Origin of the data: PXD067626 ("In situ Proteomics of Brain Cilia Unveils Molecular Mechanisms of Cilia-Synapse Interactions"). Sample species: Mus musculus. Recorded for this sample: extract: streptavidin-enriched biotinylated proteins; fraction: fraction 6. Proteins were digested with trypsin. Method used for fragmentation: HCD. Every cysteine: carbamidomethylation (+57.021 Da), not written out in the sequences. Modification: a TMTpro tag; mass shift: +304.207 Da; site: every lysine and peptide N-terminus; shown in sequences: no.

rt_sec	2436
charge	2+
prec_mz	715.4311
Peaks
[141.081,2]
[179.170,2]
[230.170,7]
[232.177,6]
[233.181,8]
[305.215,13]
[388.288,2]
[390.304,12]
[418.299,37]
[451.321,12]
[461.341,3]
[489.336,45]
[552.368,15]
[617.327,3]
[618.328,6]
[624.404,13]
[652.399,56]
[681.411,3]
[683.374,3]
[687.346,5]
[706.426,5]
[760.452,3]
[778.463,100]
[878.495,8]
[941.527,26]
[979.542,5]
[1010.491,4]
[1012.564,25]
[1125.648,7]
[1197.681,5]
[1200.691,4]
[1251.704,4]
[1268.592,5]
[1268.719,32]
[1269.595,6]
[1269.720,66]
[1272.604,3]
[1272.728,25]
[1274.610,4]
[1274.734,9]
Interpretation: LAYPETK 99%
Modified residues: only the fixed ones
Monoisotopic mass: 1428.8474 Da
Bonds covered: 6 of 6
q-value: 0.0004
Protein match: Ubiquitin-protein ligase E3C (Ube3c, Q80U95)
Location: 559-565
Species: Mus musculus
Residues the ladder does not order: none
Identified fragments:
mz,ion
451.321,y1
552.368,y2
681.411,y3
778.463,y4
941.527,y5
1012.564,y6
418.299,b1
489.336,b2
652.399,b3
878.495,b5
979.542,b6
760.452,y4-H2O
390.304,a1
461.341,a2
624.404,a3
706.426,precursor-H2O^2
305.215,intact tag